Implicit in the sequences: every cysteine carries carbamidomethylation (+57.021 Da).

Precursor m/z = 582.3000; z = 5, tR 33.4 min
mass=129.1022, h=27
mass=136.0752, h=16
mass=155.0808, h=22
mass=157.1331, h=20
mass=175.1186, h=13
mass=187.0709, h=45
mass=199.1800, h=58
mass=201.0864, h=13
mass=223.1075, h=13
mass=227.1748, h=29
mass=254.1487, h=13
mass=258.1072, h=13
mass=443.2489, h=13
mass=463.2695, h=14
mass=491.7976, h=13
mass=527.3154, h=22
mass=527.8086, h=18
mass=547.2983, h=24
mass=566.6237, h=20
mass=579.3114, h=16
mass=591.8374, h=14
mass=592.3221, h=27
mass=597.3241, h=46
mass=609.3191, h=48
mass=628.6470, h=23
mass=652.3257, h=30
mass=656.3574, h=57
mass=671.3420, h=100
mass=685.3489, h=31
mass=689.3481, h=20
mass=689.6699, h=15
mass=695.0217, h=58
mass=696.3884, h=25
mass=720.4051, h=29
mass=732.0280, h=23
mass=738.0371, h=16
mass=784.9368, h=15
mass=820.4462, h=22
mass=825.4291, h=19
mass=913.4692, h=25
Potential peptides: no confident match

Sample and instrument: Sample source (organism): Homo sapiens. The technique used to fragment the peptides was HCD.